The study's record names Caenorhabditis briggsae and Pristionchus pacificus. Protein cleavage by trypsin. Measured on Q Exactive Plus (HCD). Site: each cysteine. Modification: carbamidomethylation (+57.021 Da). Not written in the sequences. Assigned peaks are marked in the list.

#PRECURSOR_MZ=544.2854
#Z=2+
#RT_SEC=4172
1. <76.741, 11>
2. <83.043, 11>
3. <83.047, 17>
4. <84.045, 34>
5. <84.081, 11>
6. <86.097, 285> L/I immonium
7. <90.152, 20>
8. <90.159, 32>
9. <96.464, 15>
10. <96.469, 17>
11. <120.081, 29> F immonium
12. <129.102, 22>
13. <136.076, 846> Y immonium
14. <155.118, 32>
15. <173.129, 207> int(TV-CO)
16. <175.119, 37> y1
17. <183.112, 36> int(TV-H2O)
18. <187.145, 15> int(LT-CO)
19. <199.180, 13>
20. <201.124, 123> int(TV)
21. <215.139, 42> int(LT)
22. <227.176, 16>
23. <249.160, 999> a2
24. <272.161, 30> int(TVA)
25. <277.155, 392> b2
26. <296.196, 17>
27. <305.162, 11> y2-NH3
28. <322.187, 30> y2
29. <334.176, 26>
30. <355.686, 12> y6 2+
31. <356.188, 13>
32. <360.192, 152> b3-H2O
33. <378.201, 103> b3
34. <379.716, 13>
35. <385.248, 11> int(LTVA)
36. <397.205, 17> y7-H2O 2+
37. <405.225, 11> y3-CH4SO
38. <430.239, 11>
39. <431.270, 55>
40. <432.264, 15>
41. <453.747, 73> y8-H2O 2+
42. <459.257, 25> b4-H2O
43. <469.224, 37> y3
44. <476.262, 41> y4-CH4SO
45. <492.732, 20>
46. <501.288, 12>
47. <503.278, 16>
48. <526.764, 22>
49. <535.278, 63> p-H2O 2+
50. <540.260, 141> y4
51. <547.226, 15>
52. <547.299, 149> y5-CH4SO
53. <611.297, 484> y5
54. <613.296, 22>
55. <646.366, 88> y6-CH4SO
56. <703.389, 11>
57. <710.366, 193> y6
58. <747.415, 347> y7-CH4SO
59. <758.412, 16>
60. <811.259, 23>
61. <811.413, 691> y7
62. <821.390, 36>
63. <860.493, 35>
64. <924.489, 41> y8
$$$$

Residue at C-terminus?
Arginine (R)

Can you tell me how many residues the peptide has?
The peptide has 9 residues.

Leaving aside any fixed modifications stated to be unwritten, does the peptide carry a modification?
Yes. The peptide carries the following: oxidation on M7.

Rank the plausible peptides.
#1 YLTVAAM[+15.9949]FR, 0.99

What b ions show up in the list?
b2 and b3.

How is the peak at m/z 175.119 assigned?
m/z 175.119 corresponds to y1, i.e. the last residue (R), charge 1+.